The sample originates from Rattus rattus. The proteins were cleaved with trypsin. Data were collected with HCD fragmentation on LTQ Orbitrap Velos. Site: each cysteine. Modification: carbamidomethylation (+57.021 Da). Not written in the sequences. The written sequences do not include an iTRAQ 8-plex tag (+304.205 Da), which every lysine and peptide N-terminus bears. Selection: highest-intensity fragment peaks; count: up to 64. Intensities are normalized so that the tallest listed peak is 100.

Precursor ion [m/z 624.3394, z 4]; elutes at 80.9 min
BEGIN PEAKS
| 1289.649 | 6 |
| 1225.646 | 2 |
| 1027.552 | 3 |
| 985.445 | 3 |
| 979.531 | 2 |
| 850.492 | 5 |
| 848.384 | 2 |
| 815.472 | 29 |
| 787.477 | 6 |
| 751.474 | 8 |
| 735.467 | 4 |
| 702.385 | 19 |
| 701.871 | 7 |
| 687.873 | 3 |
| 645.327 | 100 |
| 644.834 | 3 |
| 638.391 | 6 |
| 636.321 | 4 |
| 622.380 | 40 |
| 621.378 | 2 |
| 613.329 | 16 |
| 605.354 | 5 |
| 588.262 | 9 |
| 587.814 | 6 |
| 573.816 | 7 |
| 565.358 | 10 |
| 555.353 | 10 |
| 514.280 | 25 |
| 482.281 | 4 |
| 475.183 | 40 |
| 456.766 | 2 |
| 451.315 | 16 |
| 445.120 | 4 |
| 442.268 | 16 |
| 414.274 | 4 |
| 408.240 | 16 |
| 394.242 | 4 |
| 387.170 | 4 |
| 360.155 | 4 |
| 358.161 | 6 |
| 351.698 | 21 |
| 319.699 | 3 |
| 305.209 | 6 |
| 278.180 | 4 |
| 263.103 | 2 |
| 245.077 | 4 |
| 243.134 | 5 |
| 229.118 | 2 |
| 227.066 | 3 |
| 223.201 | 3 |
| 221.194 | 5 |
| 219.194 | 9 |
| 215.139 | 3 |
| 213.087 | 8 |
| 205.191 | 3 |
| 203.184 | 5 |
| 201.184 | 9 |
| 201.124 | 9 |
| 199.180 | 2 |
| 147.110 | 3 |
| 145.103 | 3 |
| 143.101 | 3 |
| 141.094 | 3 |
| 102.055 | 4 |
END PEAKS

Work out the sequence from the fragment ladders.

Converting the precursor at m/z 624.3394 (4+) to neutral mass gives 2493.328 Da.

y ladder, read from the C-terminal end, beginning with water plus a proton (19.018):
y1 451.315: +432.297 = K(+304.21)
y2 565.358: +114.043 = N
y3 622.380: +57.022 = G
y4 735.467: +113.087 = L/I
y5 850.492: +115.025 = D
y6 979.531: +129.039 = E
Beyond the last y ion, up to the whole peptide (MH+): 1514.80 = a gap of unknown composition

b series (read from the N-terminus; start 1.007, a proton):
b1 442.268: +441.261 = H with the terminal +304.21
b2 555.353: +113.085 = L/I
b3 702.385: +147.032 = M(+15.99)
b4 815.472: +113.087 = L/I
b6 1027.552: +212.080 = tentatively D + P, order unknown
b8 1289.649: +262.097 = tentatively D + F, or M + M, order unknown

The complement of y 979.531 lies 226.16 from b 1289.649: maybe L/I + L/I

So far the sequence reads HLM[Oxidation]L[212.080][262.097][226.16]EDLGNK, with masses in place of the unread parts. Mass does not tell L from I, so L stands for either.

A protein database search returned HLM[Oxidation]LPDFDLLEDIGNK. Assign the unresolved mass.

- PD: calculated 212.080, observed 212.080
- FD: calculated 262.095, observed 262.097
- LL: calculated 226.168, observed 226.16
Peptide mass: 2493.340 Da (calculated).

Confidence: confident
Marked peaks: 645.327 b8++, 622.380 y3, 475.183 int PDFD, 815.472 b4, 514.280 b6++, 351.698 b3++, 702.385 b3, 442.268 b1, 408.240 b4++, 451.315 y1, 565.358 y2, 555.353 b2, 588.262 int PDFDL, 201.124 int DL-CO, 751.474 b4-CH4SO, 213.087 int PD, 701.871 b9++, 787.477 a4, 358.161 int LED, 1289.649 b8, 587.814 b7++, 638.391 b3-CH4SO, 305.209 whole tag, 243.134 int LE, 850.492 y5, 605.354 y3-NH3, 735.467 y4, 102.055 imm. E, 245.077 int ED, 414.274 a1, 636.321 b8-H2O++, 278.180 b2++, 360.155 int PDF, 227.066 int ED-H2O, 1027.552 b6, 215.139 int LE-CO, 229.118 int DL, 1225.646 b8-CH4SO, 456.766 b5++, 263.103 int DF, 979.531 y6